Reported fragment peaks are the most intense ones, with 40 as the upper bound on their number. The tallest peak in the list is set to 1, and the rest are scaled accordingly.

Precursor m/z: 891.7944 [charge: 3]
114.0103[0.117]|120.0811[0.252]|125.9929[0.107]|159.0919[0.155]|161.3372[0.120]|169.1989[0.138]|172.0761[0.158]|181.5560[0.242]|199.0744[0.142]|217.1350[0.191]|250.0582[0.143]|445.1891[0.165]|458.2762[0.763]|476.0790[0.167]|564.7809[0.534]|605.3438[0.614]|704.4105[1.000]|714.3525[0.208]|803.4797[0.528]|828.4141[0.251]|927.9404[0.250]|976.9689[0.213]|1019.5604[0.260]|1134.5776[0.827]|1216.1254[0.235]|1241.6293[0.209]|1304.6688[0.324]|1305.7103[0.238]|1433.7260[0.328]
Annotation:
458.2762 → y4
605.3438 → y5 +F
704.4105 → y6 +V
803.4797 → y7 +V
1019.5604 → y9 +ES
1134.5776 → y10 +D
1304.6688 → y12 +GI
1433.7260 → y13 +E
976.9689 → b18-NH3++
1241.6293 → b23-NH3++
217.1350 → a2
120.0811 → imm F
Best candidate: FPANGLLHYNIEGIDESVVFPVSR 90%
Mods: none; Calculated monoisotopic mass: 2672.3599 Da; Share of listed intensity explained: 62%; Bond coverage: 8 of 23; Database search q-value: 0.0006; Observed mass: 2672.361 Da; Residues whose order the peaks leave open: F1-I11, G13-I14, E16-S17, P21-R24

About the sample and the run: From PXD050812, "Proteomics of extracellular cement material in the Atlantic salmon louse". Sample origin: Lepeophtheirus salmonis. Conditions of this sample: material: cement (egg string material); time: adult female; extract: SDS-PAGE gel band at 100 kDa. Proteins were digested with trypsin. Peptides were fragmented with HCD and the spectra were recorded on Orbitrap Eclipse.